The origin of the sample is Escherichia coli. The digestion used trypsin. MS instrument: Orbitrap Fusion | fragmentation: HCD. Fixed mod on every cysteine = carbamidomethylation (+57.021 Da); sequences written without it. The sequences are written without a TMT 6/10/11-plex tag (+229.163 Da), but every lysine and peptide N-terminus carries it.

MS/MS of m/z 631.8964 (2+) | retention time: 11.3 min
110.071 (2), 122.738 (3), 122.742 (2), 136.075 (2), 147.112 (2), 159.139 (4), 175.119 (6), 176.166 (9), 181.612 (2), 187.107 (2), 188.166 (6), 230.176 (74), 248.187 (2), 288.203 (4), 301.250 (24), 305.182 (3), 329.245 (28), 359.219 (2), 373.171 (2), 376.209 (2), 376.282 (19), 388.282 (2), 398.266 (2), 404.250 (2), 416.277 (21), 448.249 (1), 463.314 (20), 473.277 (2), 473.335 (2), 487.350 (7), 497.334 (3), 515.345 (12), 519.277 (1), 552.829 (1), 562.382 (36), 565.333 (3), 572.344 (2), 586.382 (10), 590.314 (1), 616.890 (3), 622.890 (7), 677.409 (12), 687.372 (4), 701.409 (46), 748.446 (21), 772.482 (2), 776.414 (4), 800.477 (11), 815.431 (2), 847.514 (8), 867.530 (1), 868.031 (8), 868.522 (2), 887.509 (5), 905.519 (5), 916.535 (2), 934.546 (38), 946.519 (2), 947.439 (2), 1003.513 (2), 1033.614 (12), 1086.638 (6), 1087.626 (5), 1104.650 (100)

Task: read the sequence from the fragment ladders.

The precursor is at m/z 631.8964, its charge is 2+, and its neutral mass is 1261.778 Da.

The y series is read from the C-terminus and starts from water plus a proton (19.018):
y1 376.282: +357.264 = K(+229.16)
y2 463.314: +87.032 = S
y3 562.382: +99.068 = V
y4 677.409: +115.027 = D
y5 748.446: +71.037 = A
y6 847.514: +99.068 = V
y7 934.546: +87.032 = S
Intact peptide (MH+) less the final y ion: 328.24 = V with the terminal +229.16

The b series is read from the N-terminus and starts from a proton (1.007):
b1 329.245: +328.238 = V with the terminal +229.16
b2 416.277: +87.032 = S
b3 515.345: +99.068 = V
b4 586.382: +71.037 = A
b5 701.409: +115.027 = D
b6 800.477: +99.068 = V
b7 887.509: +87.032 = S
End of the b ladder to MH+ - H2O: 357.27 = K(+229.16)

Peptide: VSVADVSK | calculated mass: 1261.765 Da.

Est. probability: 99%
Ion assignments: internal SV = 187.107, a1 = 301.250, b1 = 329.245, y1 = 376.282, a2 = 388.282, b2-H2O = 398.266, b2 = 416.277, y2 = 463.314, a3 = 487.350, b3-H2O = 497.334, b3 = 515.345, y3 = 562.382, b4 = 586.382, p-H2O(2+) = 622.890, y4 = 677.409, b5 = 701.409, y5 = 748.446, a6 = 772.482, b6 = 800.477, y6 = 847.514, b7 = 887.509, y7-H2O = 916.535, y7 = 934.546